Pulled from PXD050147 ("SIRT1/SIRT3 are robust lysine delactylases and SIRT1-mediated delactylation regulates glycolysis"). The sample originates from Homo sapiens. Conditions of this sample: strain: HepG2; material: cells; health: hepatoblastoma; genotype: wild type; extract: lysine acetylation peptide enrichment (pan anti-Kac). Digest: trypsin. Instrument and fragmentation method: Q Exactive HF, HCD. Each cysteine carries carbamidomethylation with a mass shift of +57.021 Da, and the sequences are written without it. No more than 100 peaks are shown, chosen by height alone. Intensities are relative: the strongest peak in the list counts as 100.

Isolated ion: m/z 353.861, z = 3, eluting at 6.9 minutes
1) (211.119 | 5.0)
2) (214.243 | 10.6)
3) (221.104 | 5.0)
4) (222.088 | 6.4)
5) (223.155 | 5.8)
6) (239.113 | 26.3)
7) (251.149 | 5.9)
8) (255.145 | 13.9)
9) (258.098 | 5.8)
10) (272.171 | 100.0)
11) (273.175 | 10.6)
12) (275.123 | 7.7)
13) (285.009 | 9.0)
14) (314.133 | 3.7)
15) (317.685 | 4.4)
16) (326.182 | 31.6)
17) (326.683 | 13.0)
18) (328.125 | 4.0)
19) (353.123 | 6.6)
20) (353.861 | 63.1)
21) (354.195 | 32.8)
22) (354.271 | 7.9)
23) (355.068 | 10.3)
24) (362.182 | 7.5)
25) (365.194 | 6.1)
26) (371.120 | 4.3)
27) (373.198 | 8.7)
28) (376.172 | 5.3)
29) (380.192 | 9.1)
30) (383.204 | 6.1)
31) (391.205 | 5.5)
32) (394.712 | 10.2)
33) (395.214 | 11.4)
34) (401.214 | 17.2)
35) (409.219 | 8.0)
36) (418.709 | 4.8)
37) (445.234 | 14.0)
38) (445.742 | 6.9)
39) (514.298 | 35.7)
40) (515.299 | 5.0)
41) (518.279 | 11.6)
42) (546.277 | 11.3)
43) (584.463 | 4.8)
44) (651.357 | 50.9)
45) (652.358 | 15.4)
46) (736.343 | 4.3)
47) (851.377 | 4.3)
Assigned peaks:
mz,ion
272.171,y2 +PR
401.214,y3 +E
514.298,y4 +I
651.357,y5 +H
326.182,y5^2+
445.234,y7^2+ +TH
409.219,b3 +K(ac)TH
546.277,b4 +H
255.145,y2-NH3
383.204,y3-H2O
391.205,b3-H2O
518.279,a4
353.861,precursor^3+
211.119,int TH-CO
221.104,int TH-H2O
223.155,int HI-CO
239.113,int TH
251.149,int HI
275.123,int HH
362.182,int HIE-H2O
376.172,int THH
380.192,int HIE
273.175,y2 M+1
326.683,y5^2+ M+1
354.195,precursor^3+ M+1
515.299,y4 M+1
652.358,y5 M+1
Top hit: K(ac)THHIEPR
Probability: 0.98
Calculated monoisotopic mass: 1058.5621 Da; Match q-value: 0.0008; Species: Homo sapiens; Observed mass: 1058.561 Da